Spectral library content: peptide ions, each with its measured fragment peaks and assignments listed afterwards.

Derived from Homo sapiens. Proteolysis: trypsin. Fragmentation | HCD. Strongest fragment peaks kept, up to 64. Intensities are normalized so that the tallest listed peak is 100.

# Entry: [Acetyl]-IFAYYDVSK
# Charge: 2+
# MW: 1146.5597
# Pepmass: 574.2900
M/Z,RelativeIntensity,assignment
120.081,100,immonium F
774.363,52,y6
845.401,38,y7
303.169,29,b2
611.302,21,y5
191.117,19,int. FA-CO
128.107,15,a1
992.470,14,y8
442.157,13,int. YYD
234.144,12,y2
448.237,11,y4
136.075,11,immonium Y
333.211,11,y3
219.112,10,int. FA
374.208,7,b3
197.128,5,
513.186,5,
147.112,5,y1
217.080,5,
235.106,4,int. AY
156.101,4,b1
189.085,4,
129.102,3,y1-H2O
225.122,3,
299.136,3,int. YY-CO
207.112,3,int. AY-CO
378.165,3,int. YDV
215.138,3,
340.149,3,
216.133,2,y2-H2O
541.226,2,int. YYDV
327.131,2,int. YY
284.008,2,
584.269,2,
130.086,2,y1-NH3
382.176,1,int. FAY
464.953,1,
660.264,1,
279.095,1,int. YD
756.346,1,y6-H2O
191.101,1,
141.065,1,
Est. probability: 0.90

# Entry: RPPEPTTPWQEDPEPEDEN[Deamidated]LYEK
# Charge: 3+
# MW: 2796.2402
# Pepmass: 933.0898
M/Z,RelativeIntensity,assignment
1137.496,100,y9
779.404,100,b7
805.380,69,
569.251,66,y9(2+)
1363.593,62,y11
1434.668,61,b12
227.103,54,int. PE
1062.539,37,b9
199.108,36,int. PT
552.303,34,y4
656.265,34,int. PWQED
480.256,31,b4
412.197,26,int. PWQ
682.302,26,y11(2+)
284.140,23,int. PW
439.222,22,y3
342.129,21,int. EDP
751.407,21,a7
796.370,20,y6
1365.581,19,
735.382,19,
667.332,19,y5
761.395,19,b7-H2O
595.796,19,b10(2+)
373.135,18,int. QED
911.396,17,y7
147.113,16,y1
1478.623,16,y12
129.102,15,y1-H2O
1191.588,14,b10 13C
1034.532,14,
1660.725,14,
678.354,14,b6
256.144,14,int. PW-CO
1136.504,13,
1319.627,13,b11
130.065,12,
1190.574,12,b10
136.075,12,immonium Y
258.108,11,int. QE
660.820,11,b11(2+) 13C
709.328,11,b12-NH3(2+)
101.071,10,immonium Q
1437.650,10,
1362.585,10,
355.125,9,int. QED-H2O
660.322,9,b11(2+)
717.833,9,b12(2+)
381.202,9,b7-H2O(2+)
120.081,9,
130.086,8,y1-NH3
254.161,8,b2
1661.780,8,
213.088,7,int. DP
438.731,6,b8(2+)
102.055,5,immonium E
1248.516,5,y10-H2O
1041.440,5,
1010.420,5,
752.421,5,
258.145,5,y2-H2O
673.289,5,y11-H2O(2+)
531.768,5,b9(2+)
541.239,5,int. PWQE
Est. probability: 0.99

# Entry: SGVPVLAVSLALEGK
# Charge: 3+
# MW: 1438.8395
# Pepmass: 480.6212
M/Z,RelativeIntensity,assignment
169.133,100,int. VP-CO
717.414,92,y7
197.128,88,int. VP
517.298,84,y5
204.134,68,y2
173.128,53,int. SL-CO
310.212,50,int. PVL
446.261,50,y4
315.166,46,y3-H2O
129.102,40,y1-H2O
333.177,40,y3
381.249,39,int. PVLA
630.382,34,y6
185.128,31,int. LA
201.123,27,int. SL
624.370,26,b7
244.129,26,b3
120.081,26,
272.160,26,int. SLA
816.480,25,y8
553.335,22,b6
440.251,22,b5
887.521,22,y9
157.133,20,int. LA-CO
1000.601,20,y10
145.061,19,b2
199.108,17,
147.112,17,y1
143.118,16,int. AV-CO
596.376,14,a7
341.181,13,b4
525.307,13,
130.087,11,y1-NH3
186.122,11,y2-H2O
171.113,11,int. AV
567.353,10,int. PVLAVS
187.108,9,y2-NH3
454.264,9,
216.133,9,a3
436.255,9,
385.245,8,int. SLAL
367.236,8,
102.056,8,immonium E
243.134,8,int. LE
507.294,8,
214.155,7,
549.337,7,
115.087,7,
110.072,7,
428.251,7,y4-H2O
240.134,7,int. AVS-H2O
117.066,7,a2
258.145,7,int. AVS
468.282,7,
136.075,6,
353.255,6,
450.270,6,
159.113,6,
412.253,6,a5
254.150,6,int. GVP
430.229,6,
699.402,6,y7-H2O
268.166,6,
314.172,6,int. ALE
Est. probability: 0.99

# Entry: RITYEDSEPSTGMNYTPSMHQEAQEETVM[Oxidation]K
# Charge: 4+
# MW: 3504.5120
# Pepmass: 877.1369
M/Z,RelativeIntensity,assignment
994.447,100,b8
752.255,32,
778.373,24,b6
830.867,24,y14(2+)
966.449,19,a8
1020.446,18,y17(2+) 13C
865.404,17,b7
1042.533,17,
881.393,17,y15(2+)
1114.481,17,y19(2+) 13C
963.425,16,b17-NH3(2+)
102.055,13,immonium E
838.026,13,y22(3+)
1257.046,12,
1019.939,12,y17(2+)
1042.042,12,
847.395,11,b7-H2O
1113.974,10,y19(2+)
268.129,9,
663.345,9,b5
799.368,8,
1085.963,8,
534.303,8,b4
1208.531,8,y10
798.874,7,
1207.491,7,
849.393,7,y15-CH4SO(2+)
962.919,7,y16(2+)
185.092,7,int. PS
250.118,6,int. NY-CO
817.029,6,
1256.533,6,y22(2+)
318.145,6,
294.147,6,y2
1660.698,6,
129.102,6,y1-H2O
136.076,6,immonium Y
199.072,5,
1164.494,5,y20(2+)
968.432,5,
1336.585,5,b12
104.053,5,immonium M
167.081,5,int. PS-H2O
147.113,5,y1
987.937,5,
976.427,5,b8-H2O
1082.462,5,
1224.530,5,
872.386,5,y15-H2O(2+)
855.370,5,
1100.042,5,
157.097,4,int. PS-CO
1011.425,4,y17-NH3(2+)
278.153,4,
868.859,4,
1248.018,4,y22-NH3(2+)
588.242,4,int. PSTGMN
1086.444,4,
278.114,4,int. NY
978.432,4,
770.998,4,
488.721,4,b8-H2O(2+)
1209.001,4,
1179.529,4,
Est. probability: 0.85
Other candidates: RITYEDSEPSTGMNYTPSM[Oxidation]HQEAQEETVMK [0.10]